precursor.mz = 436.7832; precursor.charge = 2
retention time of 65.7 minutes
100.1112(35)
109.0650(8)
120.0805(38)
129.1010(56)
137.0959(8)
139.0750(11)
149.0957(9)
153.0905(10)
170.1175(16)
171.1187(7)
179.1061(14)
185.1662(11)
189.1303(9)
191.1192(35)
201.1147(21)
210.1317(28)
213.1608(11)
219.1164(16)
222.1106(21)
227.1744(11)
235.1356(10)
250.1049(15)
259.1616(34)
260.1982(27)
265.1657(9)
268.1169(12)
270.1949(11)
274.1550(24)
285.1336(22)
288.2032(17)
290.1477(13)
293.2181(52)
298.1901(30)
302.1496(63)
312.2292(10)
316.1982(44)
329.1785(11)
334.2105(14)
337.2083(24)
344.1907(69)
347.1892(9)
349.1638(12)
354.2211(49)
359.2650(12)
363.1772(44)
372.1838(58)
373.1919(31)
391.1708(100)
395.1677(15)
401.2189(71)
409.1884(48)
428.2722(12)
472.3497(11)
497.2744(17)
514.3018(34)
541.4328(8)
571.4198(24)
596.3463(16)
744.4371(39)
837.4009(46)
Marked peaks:
mz,ion
260.20,y2 +LK
359.27,y3 +V
472.35,y4 +L
571.42,y5 +V
302.15,b2 +(+26.02)-FQ
401.22,b3 +V
514.30,b4 +L
129.10,y1-H2O
497.27,b4-NH3
596.35,b5-NH3
274.16,a2
428.27,parent-NH3^2
312.23,VLV internal
120.08,Imm-F
Match: (+26.02)-FQVLVLK
Posterior probability: 0.45
Other possibilities: (+26.02)-FQVIVLK (0.45)
The sequence fits with Ile and with Leu.
Observed mass: 871.552 Da

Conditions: The digesting enzyme was trypsin.